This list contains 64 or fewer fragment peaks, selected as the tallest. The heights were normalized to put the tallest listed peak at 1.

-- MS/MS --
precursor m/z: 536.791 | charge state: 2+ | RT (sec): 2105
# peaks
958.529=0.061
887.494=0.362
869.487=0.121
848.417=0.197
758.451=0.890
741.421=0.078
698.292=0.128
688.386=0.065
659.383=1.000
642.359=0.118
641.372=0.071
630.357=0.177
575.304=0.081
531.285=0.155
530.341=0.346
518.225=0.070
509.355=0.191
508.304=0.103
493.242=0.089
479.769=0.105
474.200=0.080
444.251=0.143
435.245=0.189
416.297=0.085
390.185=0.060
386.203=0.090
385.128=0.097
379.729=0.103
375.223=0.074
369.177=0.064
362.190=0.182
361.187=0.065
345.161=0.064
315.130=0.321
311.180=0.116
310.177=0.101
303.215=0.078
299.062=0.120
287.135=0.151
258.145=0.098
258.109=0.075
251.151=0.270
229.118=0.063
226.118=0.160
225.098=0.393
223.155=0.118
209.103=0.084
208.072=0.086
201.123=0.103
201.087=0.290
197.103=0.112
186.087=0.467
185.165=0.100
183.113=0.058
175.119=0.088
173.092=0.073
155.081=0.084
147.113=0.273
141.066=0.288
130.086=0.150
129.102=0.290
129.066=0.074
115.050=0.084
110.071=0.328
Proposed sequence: GGAEVENLRK [0.99]
Monoisotopic mass: 1071.5673 Da; Explained intensity: 57%; Source protein: Small ribosomal subunit protein uS3 (rpsC, A0A857DEF4); Order not fixed by the main ion series: none
Annotated peaks: y5+ 659.383, y6+ 758.451, b3+ 186.087, y7+ 887.494, y4+ 530.341, b4+ 315.130, int(AE) 201.087, y1-H2O+ 129.102, y1+ 147.113, y7-H2O++ 435.245, a4+ 287.135, y1-NH3+ 130.086, y7++ 444.251, y7-H2O+ 869.487, y5-NH3+ 642.359, y8++ 479.769, y6++ 379.729, int(EV-CO) 201.123, y3+ 416.297, b2+ 115.050, y6-NH3+ 741.421, y2+ 303.215, int(GAE) 258.109, int(GA) 129.066, int(AE-CO) 173.092, y5-H2O+ 641.372, int(EV) 229.118, y8+ 958.529

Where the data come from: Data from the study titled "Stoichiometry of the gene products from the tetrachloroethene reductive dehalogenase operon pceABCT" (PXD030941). Material from Dehalobacter restrictus was analysed. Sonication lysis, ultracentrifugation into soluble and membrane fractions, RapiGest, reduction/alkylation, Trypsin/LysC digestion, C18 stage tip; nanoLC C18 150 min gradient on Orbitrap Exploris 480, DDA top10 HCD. The protease here was trypsin. Mass spectrometer Orbitrap Exploris 480, fragmentation HCD.